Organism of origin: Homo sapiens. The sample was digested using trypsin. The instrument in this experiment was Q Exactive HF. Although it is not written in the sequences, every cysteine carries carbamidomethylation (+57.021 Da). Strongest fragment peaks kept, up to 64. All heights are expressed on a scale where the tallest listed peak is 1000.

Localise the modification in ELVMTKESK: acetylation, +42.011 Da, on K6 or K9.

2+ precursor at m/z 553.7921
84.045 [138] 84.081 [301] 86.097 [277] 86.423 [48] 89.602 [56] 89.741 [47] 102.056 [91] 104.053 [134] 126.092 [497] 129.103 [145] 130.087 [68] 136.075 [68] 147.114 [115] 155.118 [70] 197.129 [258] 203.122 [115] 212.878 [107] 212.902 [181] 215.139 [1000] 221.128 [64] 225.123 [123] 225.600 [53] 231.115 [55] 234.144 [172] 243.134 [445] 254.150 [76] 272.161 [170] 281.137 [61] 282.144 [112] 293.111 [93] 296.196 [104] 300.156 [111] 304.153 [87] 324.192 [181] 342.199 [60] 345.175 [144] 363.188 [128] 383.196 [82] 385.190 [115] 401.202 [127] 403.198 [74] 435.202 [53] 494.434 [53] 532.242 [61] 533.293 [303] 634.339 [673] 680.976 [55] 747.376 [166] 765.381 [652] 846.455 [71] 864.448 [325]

Placement on K6 fits y1 at 147.114, y2 at 234.144 and y3 at 363.188; placement on K9 does not. The answer is K6, corresponding to ELVMTK(+42.01)ESK.

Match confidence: 99%
Peak assignments: Imm-E-H2O = 84.045; Imm-K-NH3 = 84.081; Imm-L/I = 86.097; a1 = 102.056; Imm-M = 104.053; Imm-K(ac)-NH3 = 126.092; y1-H2O = 129.103; y1-NH3 = 130.087; y1 = 147.114; internal VM-CO = 203.122; a2 = 215.139; b2-H2O = 225.123; internal VM = 231.115; y2 = 234.144; b2 = 243.134; internal TK(+42.01)-H2O = 254.150; internal TK(+42.01) = 272.161; internal K(+42.01)E-H2O = 282.144; internal K(+42.01)E = 300.156; b3-H2O = 324.192; b3 = 342.199; y3-H2O = 345.175; y3 = 363.188; y6++ = 383.196; internal MTK(+42.01)-H2O = 385.190; internal TK(+42.01)E = 401.202; internal MTK(+42.01) = 403.198; internal MTK(+42.01)E = 532.242; y4 = 533.293; y5 = 634.339; y6-H2O = 747.376; y6 = 765.381; y7 = 864.448